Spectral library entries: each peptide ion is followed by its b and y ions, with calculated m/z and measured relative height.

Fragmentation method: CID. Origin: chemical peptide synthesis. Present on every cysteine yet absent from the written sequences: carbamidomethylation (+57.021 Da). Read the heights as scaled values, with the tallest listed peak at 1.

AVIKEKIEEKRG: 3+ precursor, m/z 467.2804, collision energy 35
pico m/z 615.364, int. 1.00 y10^2
pico m/z 558.822, int. 0.24 y9^2
pico m/z 494.775, int. 0.13 y8^2
pico m/z 489.278, int. 0.08 y4
pico m/z 618.321, int. 0.08 y5
pico m/z 360.235, int. 0.07 y3
pico m/z 366.206, int. 0.07 y6^2
pico m/z 430.253, int. 0.07 y7^2
pico m/z 171.113, int. 0.05 b2
pico m/z 664.898, int. 0.03 y11^2
pico m/z 669.429, int. 0.03 b6
pico m/z 731.405, int. 0.03 y6
pico m/z 391.760, int. 0.02 b7^2
pico m/z 412.292, int. 0.02 b4
pico m/z 456.282, int. 0.02 b8^2
pico m/z 541.334, int. 0.02 b5
pico m/z 232.140, int. 0.01 y2
pico m/z 245.143, int. 0.01 y4^2
pico m/z 284.197, int. 0.01 b3
pico m/z 520.803, int. 0.01 b9^2
pico m/z 584.850, int. 0.01 b10^2
pico m/z 859.500, int. 0.01 y7
pico m/z 988.542, int. 0.01 y8

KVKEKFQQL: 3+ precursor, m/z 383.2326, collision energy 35
pico m/z 508.798, int. 1.00 b8^2
pico m/z 444.769, int. 0.33 b7^2
pico m/z 510.298, int. 0.21 y8^2
pico m/z 132.102, int. 0.17 y1
pico m/z 243.158, int. 0.12 b4^2

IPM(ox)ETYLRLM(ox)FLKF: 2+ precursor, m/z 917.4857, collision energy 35
pico m/z 834.946, int. 1.00 b13^2
pico m/z 770.899, int. 0.70 b12^2
pico m/z 860.944, int. 0.60 y13^2
pico m/z 714.357, int. 0.40 b11^2
pico m/z 1476.792, int. 0.40 y11
pico m/z 1540.790, int. 0.40 b12
pico m/z 738.900, int. 0.30 y11^2
pico m/z 812.417, int. 0.30 y12^2
pico m/z 1280.638, int. 0.20 b10
pico m/z 554.334, int. 0.10 y4
pico m/z 814.453, int. 0.10 y6
pico m/z 970.554, int. 0.10 y7
pico m/z 1020.518, int. 0.10 b8
pico m/z 1133.602, int. 0.10 b9
pico m/z 1427.706, int. 0.10 b11

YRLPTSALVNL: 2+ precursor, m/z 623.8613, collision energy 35
pico m/z 1001.578, int. 1.00 b9
pico m/z 558.314, int. 0.99 b10^2
pico m/z 501.293, int. 0.67 b9^2
pico m/z 902.509, int. 0.45 b8
pico m/z 246.145, int. 0.34 y2
pico m/z 789.425, int. 0.22 b7
pico m/z 451.758, int. 0.21 b8^2
pico m/z 345.213, int. 0.15 y3
pico m/z 927.551, int. 0.10 y9
pico m/z 433.256, int. 0.09 b3
pico m/z 458.297, int. 0.09 y4
pico m/z 320.172, int. 0.08 b2
pico m/z 814.467, int. 0.07 y8
pico m/z 631.356, int. 0.05 b5
pico m/z 718.388, int. 0.04 b6
pico m/z 395.216, int. 0.02 b7^2
pico m/z 529.334, int. 0.02 y5
pico m/z 530.309, int. 0.02 b4
pico m/z 1115.621, int. 0.02 b10

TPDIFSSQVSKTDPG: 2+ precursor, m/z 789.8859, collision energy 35
pico m/z 703.844, int. 1.00 b13^2
pico m/z 1406.680, int. 0.69 b13
pico m/z 604.294, int. 0.13 y6
pico m/z 1152.553, int. 0.13 y11
pico m/z 975.478, int. 0.11 b9
pico m/z 1005.485, int. 0.10 y10
pico m/z 427.219, int. 0.08 b4
pico m/z 1190.605, int. 0.08 b11
pico m/z 752.370, int. 0.07 b14^2
pico m/z 1291.653, int. 0.07 b12
pico m/z 517.262, int. 0.06 y5
pico m/z 918.453, int. 0.06 y9
pico m/z 314.135, int. 0.05 b3
pico m/z 1062.510, int. 0.05 b10
pico m/z 574.287, int. 0.04 b5
pico m/z 876.410, int. 0.04 b8
pico m/z 288.119, int. 0.03 y3
pico m/z 595.806, int. 0.03 b11^2
pico m/z 831.421, int. 0.03 y8
pico m/z 661.319, int. 0.02 b6
pico m/z 1265.637, int. 0.02 y12
pico m/z 389.167, int. 0.01 y4
pico m/z 646.330, int. 0.01 b12^2
pico m/z 739.362, int. 0.01 y14^2

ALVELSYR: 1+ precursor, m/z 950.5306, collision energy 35
pico m/z 538.298, int. 1.00 y4
pico m/z 413.239, int. 0.14 b4
pico m/z 425.214, int. 0.07 y3
pico m/z 526.324, int. 0.07 b5
pico m/z 613.356, int. 0.06 b6
pico m/z 766.409, int. 0.06 y6
pico m/z 338.182, int. 0.05 y2
pico m/z 667.341, int. 0.05 y5
pico m/z 284.197, int. 0.03 b3
pico m/z 776.419, int. 0.03 b7
pico m/z 879.493, int. 0.03 y7

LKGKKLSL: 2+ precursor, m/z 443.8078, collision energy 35
pico m/z 645.429, int. 1.00 y6
pico m/z 387.266, int. 0.52 y7^2
pico m/z 242.186, int. 0.17 b2
pico m/z 378.261, int. 0.15 b7^2
pico m/z 427.303, int. 0.10 b4
pico m/z 460.313, int. 0.07 y4
pico m/z 219.134, int. 0.06 y2
pico m/z 668.482, int. 0.06 b6
pico m/z 773.524, int. 0.06 y7
pico m/z 555.398, int. 0.04 b5
pico m/z 588.408, int. 0.03 y5
pico m/z 334.745, int. 0.02 b6^2
pico m/z 755.514, int. 0.02 b7